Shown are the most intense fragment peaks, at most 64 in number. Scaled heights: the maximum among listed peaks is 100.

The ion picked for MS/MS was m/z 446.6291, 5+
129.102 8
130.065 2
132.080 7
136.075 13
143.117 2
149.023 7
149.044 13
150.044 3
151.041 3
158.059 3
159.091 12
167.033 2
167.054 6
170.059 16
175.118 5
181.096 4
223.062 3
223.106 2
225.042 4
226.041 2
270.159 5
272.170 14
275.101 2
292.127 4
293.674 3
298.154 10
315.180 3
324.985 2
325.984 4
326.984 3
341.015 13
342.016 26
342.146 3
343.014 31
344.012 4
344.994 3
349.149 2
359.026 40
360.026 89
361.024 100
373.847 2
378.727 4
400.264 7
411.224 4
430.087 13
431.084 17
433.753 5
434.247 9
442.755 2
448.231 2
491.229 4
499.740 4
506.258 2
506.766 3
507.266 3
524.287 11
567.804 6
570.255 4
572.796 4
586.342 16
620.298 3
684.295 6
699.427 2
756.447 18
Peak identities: y1 175.118, y2 272.170, y3 400.264, y4 586.342, y4^2 293.674, y5 699.427, y6 756.447, y6^2 378.727, y7^2 442.755, y8^2 524.287, y9^2 567.804, y10^3 411.224, b2 315.180, b8^2 499.740, y7-NH3^2 434.247, b2-NH3 298.154, b8-NH3^2 491.229, internal-PPM[Oxidation] 342.146, internal-YQG 349.149, internal-PPM[Oxidation]ID 570.255, internal-PPM[Oxidation]IDN 684.295, Y immonium 136.075, W immonium 159.091
What it could be: {"WKPPM[Oxidation]IDNPSYQGIWKPR": "99%"}
Mods: oxidation on M5; Elemental formula: C104H153N27O26S; Precursor mass error: -4.9 ppm; Order taken from the database: W1-K2, P3-N8

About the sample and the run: Sampled organism(s): Homo sapiens. Protein digestion was performed with trypsin. Method used for fragmentation: HCD.